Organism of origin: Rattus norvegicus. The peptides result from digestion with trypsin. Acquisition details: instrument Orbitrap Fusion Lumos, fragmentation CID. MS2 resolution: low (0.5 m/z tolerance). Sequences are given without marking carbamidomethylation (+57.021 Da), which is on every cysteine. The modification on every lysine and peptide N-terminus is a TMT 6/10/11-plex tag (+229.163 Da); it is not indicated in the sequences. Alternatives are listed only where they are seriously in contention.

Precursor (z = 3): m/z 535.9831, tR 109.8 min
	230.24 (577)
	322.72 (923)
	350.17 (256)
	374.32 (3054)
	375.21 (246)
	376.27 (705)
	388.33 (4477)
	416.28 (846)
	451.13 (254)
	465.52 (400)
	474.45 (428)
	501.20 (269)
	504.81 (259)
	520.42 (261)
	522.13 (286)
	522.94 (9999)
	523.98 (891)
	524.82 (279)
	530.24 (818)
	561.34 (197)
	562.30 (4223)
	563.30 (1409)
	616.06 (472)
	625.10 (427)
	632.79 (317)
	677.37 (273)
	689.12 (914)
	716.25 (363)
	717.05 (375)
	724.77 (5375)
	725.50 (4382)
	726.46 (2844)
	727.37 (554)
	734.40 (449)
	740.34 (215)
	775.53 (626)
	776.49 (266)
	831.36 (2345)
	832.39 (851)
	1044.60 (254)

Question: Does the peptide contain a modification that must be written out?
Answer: None.

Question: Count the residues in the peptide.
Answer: The peptide has 8 residues.

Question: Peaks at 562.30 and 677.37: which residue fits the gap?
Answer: Spacing 115.07 -> aspartate (D), residue mass 115.03.

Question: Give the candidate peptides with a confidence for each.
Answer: KGMPGDWK
Probability correct: 0.99

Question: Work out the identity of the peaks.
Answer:
322.72: b2++
376.27: y1+
388.33: b3++
416.28: y5++
465.52: b5++
522.94: b6++
530.24: precursor-H2O+++
562.30: y2+
563.30: y2+ iso1
616.06: b7++
677.37: y3+
734.40: y4+
775.53: b3+
776.49: b3+ iso1
831.36: y5+
832.39: y5+ iso1
1044.60: b6+

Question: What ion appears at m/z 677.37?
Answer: Peak at m/z 677.37, assigned y3+: the last 3 residues (DWK), charge 1+.

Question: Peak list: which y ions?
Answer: y1, y2, y3, y4 and y5.

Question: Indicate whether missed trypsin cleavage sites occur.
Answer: The enzyme failed to cut after K1, giving a count of 1.